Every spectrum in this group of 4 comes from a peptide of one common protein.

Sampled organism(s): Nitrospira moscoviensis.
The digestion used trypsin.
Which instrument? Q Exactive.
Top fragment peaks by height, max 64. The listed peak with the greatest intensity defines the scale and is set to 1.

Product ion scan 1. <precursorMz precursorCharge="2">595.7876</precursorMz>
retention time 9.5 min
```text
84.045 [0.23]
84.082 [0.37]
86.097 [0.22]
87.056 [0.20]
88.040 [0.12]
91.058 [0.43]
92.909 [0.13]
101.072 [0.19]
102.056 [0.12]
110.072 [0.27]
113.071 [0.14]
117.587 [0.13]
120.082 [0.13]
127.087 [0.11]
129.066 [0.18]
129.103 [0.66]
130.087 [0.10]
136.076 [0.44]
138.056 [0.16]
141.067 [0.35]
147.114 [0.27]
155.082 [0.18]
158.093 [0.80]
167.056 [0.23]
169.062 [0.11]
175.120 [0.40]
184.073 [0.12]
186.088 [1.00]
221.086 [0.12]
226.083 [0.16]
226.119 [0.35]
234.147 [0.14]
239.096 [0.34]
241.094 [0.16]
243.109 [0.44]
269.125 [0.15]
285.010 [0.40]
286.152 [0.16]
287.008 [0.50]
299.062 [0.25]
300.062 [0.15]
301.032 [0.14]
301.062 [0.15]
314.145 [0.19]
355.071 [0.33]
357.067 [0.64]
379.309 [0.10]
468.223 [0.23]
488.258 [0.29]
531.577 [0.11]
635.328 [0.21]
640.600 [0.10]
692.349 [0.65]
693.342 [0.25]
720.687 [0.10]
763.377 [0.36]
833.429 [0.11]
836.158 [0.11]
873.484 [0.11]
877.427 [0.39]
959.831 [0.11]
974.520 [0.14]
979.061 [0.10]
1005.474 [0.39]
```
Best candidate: NAGANAGFGQQR [very strong, 99%]
Peak assignments: y1+ (175.120), y4+ (488.258), y5+ (635.328), y6+ (692.349), y7+ (763.377), y8+ (877.427), b2+ (186.088), b3+ (243.109), b4+ (314.145), y2-NH3+ (286.152), b2-NH3+ (169.062), b3-NH3+ (226.083), a1+ (87.056), a2+ (158.093), imm(Q-NH3) (84.045), imm(Q) (101.072), imm(F) (120.082)

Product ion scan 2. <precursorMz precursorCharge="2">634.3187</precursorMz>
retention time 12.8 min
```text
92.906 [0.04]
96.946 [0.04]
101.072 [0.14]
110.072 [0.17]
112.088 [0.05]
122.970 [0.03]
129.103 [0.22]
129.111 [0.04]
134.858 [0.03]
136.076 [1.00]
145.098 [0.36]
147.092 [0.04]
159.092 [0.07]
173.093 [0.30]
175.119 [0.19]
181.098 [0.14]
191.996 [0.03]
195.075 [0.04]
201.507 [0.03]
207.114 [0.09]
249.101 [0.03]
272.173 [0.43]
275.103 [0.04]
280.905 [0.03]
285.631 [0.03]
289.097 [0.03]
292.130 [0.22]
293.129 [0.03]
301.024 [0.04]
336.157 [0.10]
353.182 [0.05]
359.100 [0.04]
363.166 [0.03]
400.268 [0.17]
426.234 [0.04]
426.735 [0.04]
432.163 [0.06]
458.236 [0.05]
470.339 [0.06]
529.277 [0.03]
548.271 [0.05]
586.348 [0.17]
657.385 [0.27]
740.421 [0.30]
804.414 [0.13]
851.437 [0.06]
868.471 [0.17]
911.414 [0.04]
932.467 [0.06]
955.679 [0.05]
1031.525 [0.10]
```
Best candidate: TAYQM(ox)AWKPR [very strong, 99%]
Peak assignments: y1+ (175.119), y2+ (272.173), y3+ (400.268), y4+ (586.348), y5+ (657.385), y6+ (804.414), y8++ (548.271), b2+ (173.093), b3+ (336.157), y6-CH4SO+ (740.421), y7-NH3++ (458.236), b8-CH4SO+ (932.467), a2+ (145.098), int YQ (292.130), int AYQ (363.166), imm(Q) (101.072), imm(R-NH3) (112.088), imm(Y) (136.076), imm(W) (159.092)

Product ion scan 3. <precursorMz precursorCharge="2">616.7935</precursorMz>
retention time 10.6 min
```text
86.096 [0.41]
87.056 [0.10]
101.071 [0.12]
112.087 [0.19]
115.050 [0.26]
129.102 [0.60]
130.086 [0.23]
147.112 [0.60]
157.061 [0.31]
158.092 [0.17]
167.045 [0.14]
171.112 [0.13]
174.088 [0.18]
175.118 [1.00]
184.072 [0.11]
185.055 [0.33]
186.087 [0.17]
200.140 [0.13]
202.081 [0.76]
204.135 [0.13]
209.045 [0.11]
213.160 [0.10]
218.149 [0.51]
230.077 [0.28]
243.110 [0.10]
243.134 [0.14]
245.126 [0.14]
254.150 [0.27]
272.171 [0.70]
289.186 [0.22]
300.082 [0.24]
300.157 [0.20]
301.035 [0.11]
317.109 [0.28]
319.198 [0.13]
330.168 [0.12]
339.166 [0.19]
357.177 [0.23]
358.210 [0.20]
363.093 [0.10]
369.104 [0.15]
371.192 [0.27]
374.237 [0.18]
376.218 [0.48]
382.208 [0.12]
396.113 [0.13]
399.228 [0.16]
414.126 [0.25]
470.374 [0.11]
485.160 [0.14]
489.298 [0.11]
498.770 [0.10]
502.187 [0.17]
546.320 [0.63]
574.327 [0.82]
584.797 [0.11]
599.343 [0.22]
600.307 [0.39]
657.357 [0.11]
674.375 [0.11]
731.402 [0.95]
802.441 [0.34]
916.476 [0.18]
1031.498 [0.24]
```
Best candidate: SNDNAGQGLGTAK [very strong, 99%]
Peak assignments: y1+ (147.112), y2+ (218.149), y3+ (319.198), y4+ (376.218), y5+ (489.298), y6+ (546.320), y7+ (674.375), y8+ (731.402), y9+ (802.441), y10+ (916.476), y11+ (1031.498), b2+ (202.081), b3+ (317.109), b5+ (502.187), y1-H2O+ (129.102), y1-NH3+ (130.086), y2-H2O+ (200.140), y4-H2O+ (358.210), y7-NH3+ (657.357), b2-H2O+ (184.072), b2-NH3+ (185.055), b3-NH3+ (300.082), b4-NH3+ (414.126), b5-NH3+ (485.160), a2+ (174.088), int NA-CO (158.092), int GL (171.112), int NA (186.087), int ND (230.077), int NAG (243.110), imm(L/I) (86.096), imm(N) (87.056), imm(Q) (101.071)

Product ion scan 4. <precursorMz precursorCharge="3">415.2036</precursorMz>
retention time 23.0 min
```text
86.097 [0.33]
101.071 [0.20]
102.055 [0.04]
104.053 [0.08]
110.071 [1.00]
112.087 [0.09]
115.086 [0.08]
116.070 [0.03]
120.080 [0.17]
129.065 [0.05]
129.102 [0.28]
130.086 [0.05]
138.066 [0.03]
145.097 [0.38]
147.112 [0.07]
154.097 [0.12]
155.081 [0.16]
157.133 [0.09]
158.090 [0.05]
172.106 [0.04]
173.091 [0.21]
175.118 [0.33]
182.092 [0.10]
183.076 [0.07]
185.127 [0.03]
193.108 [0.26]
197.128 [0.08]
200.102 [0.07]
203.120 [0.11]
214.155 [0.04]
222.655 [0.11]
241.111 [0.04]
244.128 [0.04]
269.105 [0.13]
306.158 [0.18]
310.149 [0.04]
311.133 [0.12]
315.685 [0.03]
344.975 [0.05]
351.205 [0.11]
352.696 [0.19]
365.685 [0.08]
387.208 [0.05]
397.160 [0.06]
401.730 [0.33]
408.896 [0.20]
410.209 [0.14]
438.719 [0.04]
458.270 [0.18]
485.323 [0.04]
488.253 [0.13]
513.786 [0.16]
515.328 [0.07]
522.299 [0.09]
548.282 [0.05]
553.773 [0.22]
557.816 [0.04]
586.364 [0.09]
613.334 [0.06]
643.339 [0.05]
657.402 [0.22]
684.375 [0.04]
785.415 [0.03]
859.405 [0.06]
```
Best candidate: HMVGN(deam)RIEMR [very strong, 99%]
Peak assignments: y1+ (175.118), y2+ (306.158), y4+ (548.282), y5++ (352.696), y6++ (410.209), y7++ (438.719), y8++ (488.253), y9++ (553.773), b2+ (269.105), y1-NH3+ (158.090), y7-NH3+ (859.405), a2+ (241.111), imm(L/I) (86.097), imm(E) (102.055), imm(M) (104.053), imm(H) (110.071), imm(R-NH3) (112.087)

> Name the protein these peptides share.
Alginate export domain-containing protein (NITMOv2_4425, A0A0K2GIM6).

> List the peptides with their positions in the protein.
SNDNAGQGLGTAK (325-337), HMVGNRIEMR (344-353), NAGANAGFGQQR (373-384), TAYQMAWKPR (400-409).

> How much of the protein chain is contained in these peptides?
covered=45; length=568 residues; coverage=8%